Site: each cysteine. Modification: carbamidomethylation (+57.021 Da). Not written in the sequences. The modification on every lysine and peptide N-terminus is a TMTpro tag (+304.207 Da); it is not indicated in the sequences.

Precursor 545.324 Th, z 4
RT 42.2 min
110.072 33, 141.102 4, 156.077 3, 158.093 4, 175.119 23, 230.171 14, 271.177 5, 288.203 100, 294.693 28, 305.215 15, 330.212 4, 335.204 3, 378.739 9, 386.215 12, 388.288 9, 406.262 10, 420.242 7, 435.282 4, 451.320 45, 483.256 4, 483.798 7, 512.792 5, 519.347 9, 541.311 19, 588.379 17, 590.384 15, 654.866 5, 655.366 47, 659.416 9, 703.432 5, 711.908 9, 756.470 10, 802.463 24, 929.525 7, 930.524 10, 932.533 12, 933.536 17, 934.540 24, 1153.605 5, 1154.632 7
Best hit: DNKDLDLPAHK
Chance of being right: 99%
Close rivals: none
Mods: only the fixed ones | Theoretical neutral mass: 2177.2626 Da | Intensity explained: 44% | Cleavages seen: 8 of 10 | Measured neutral mass: 2177.267 Da
Fragment ions:
110.072 33 [immonium H], 141.102 4 [?], 156.077 3 [?], 158.093 4 [?], 175.119 23 [?], 230.171 14 [?], 271.177 5 [?], 288.203 100 [?], 294.693 28 [y2^2+], 305.215 15 [whole tag], 330.212 4 [y3^2+], 335.204 3 [?], 378.739 9 [y4^2+], 386.215 12 [?], 388.288 9 [?], 406.262 10 [?], 420.242 7 [b1], 435.282 4 [y5^2+], 451.320 45 [y1], 483.256 4 [?], 483.798 7 [b3^2+], 512.792 5 [?], 519.347 9 [?], 541.311 19 [b4^2+], 588.379 17 [y2], 590.384 15 [?], 654.866 5 [?], 655.366 47 [b6^2+], 659.416 9 [y3], 703.432 5 [?], 711.908 9 [b7^2+], 756.470 10 [y4], 802.463 24 [?], 929.525 7 [?], 930.524 10 [?], 932.533 12 [?], 933.536 17 [?], 934.540 24 [?], 1153.605 5 [?], 1154.632 7 [?]

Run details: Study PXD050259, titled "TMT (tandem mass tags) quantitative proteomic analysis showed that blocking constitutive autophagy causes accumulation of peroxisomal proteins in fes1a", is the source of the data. Sample organism: Arabidopsis thaliana. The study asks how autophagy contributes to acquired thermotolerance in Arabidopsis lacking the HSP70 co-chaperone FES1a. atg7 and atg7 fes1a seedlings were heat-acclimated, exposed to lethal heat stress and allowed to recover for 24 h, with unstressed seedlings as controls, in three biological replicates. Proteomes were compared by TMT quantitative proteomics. Sample conditions: material: seedlings; medium: MS solid medium. The protein sample was treated with trypsin for digestion. Instrument: Q Exactive HF (fragmentation by HCD).